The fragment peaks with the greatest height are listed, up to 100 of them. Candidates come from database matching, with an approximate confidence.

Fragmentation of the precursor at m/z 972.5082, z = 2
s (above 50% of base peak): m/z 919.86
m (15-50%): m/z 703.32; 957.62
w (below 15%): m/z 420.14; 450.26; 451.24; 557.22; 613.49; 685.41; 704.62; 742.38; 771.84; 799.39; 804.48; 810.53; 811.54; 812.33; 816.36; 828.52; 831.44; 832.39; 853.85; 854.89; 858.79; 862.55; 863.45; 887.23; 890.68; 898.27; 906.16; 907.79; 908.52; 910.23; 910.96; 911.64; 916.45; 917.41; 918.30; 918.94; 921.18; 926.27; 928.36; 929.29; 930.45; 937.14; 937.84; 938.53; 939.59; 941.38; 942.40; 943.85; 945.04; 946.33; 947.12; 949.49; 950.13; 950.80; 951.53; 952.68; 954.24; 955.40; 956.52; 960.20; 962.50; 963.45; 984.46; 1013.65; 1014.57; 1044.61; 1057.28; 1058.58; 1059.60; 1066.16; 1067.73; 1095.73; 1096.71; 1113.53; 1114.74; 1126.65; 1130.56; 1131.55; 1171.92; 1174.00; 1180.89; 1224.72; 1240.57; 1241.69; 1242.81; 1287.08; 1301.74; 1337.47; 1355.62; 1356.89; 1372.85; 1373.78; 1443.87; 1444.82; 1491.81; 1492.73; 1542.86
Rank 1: AC[+57.0215]GLVASNLNLKPGEC[+57.0215]LK
Confidence: confident, 99%
Mods: carbamidomethylation on C2 and carbamidomethylation on C16
Molecular formula: C82H142N24O26S2
Mass error: +2.6 ppm
Bonds covered: 7 of 17
Source protein: Galectin-1 (Lgals1, P16045)
Location: 2-19
Organism: Mus musculus
Fragment annotation: y3 = 420.14; y6 = 703.32; y7 = 831.44; y9 = 1058.58; y12 = 1372.85; y13 = 1443.87; y14 = 1542.86; b11 = 1113.53; b12 = 1241.69; y6-H2O = 685.41; b12-NH3 = 1224.72; y7 M+1 = 832.39; y9 M+1 = 1059.60; b12 M+1 = 1242.81; y12 M+1 = 1373.78; y13 M+1 = 1444.82

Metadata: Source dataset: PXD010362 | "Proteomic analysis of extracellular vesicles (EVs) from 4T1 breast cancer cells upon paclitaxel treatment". Sample source (organism): Mus musculus. Sample details: strain: 4T1; material: extracellular vesicles; treatment: vehicle (cremophor); time: 72 h; medium: EV-depleted medium with 5% FBS. Spectra from LTQ Orbitrap Elite. Expect fragment mass errors of up to 0.5 m/z.